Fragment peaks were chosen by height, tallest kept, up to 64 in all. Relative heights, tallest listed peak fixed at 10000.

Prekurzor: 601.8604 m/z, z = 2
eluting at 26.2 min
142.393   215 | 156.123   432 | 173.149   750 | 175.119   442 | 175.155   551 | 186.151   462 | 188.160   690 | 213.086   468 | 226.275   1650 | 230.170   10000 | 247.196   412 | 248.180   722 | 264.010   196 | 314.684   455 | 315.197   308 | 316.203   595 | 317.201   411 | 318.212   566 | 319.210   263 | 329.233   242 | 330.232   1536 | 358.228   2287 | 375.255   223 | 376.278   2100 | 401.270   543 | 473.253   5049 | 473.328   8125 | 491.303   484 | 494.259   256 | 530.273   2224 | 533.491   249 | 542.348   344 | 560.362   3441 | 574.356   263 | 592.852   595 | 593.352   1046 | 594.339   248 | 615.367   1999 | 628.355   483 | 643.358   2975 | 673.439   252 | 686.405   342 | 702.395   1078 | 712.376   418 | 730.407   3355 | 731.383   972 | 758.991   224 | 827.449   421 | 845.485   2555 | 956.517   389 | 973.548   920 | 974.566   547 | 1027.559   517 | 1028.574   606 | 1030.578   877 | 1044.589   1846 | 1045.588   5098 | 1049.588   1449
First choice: [TMT6plex]-QDGLSPK[TMT6plex] (confidence 99%)
Molecular formula: C47[13C]8H93N11[15N]2O16; Monoisotopic mass: 1201.7072 Da; Error: -0.8 ppm; Bond coverage: 6 of 6; From protein: SH3 and PX domain-containing protein 2B (SH3PXD2B, A1X283); Observed mass: 1201.706 Da
Peaks accounted for:
mz,ion
376.28,y_1
473.33,y_2
560.36,y_3
673.44,y_4
845.49,y_6
358.23,b_1
473.25,b_2
530.27,b_3
643.36,b_4
730.41,b_5
827.45,b_6
542.35,y_3-H2O
712.38,b_5-H2O
330.23,a_1
615.37,a_4
702.40,a_5
592.85,p-H2O^2
593.35,p-NH3^2
230.17,intact tag

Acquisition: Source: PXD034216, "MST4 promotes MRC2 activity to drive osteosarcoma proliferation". The analysed material came from Homo sapiens. Sample details: strain: SaOS-2; material: osteosarcoma cells; tmt mix: MST4 overexpression and empty vector control, three replicates each. The protease used was trypsin. Measured on Orbitrap Fusion (HCD).